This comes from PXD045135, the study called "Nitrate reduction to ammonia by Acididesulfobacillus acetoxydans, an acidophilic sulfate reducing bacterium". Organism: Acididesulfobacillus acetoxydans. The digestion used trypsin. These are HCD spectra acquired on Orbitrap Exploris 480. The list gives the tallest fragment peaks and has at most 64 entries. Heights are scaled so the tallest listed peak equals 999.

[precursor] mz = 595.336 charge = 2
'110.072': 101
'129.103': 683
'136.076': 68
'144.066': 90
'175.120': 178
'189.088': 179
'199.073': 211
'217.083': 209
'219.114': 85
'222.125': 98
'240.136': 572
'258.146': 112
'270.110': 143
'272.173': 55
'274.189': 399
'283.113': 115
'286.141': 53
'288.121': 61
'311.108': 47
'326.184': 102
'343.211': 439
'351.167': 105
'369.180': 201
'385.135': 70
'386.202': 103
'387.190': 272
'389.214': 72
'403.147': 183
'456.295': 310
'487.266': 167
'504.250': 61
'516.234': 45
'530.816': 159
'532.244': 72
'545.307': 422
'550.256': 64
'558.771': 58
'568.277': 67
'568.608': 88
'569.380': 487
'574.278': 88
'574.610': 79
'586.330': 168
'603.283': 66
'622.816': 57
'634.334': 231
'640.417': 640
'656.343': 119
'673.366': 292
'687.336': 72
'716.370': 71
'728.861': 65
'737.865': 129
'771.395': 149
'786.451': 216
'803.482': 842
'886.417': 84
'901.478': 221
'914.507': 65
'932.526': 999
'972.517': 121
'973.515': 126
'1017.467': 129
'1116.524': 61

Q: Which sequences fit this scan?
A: EKEYALLPAR, 99%

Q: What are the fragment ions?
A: [(932.526, "y8"), (803.482, "y7"), (640.417, "y6"), (240.136, "b2-H2O"), (569.380, "y5"), (343.211, "y3"), (456.295, "y4"), (387.190, "b3"), (786.451, "y7-NH3"), (369.180, "b3-H2O"), (175.120, "y1"), (586.330, "prec-H2O(2+)"), (530.816, "y9(2+)"), (258.146, "b2"), (326.184, "y3-NH3"), (532.244, "b4-H2O"), (716.370, "b6-H2O"), (136.076, "Imm-Y"), (603.283, "b5-H2O"), (914.507, "y8-H2O"), (550.256, "b4")]
Probably co-isolated: DTADLQGVDVR, 2+, precursor 594.80. Ions: b2 217.083, y2 274.189, b3 288.121, y3 389.214, b4 403.147, b5 516.234, y5 545.307, y6 673.366, y8 901.478, y9 972.517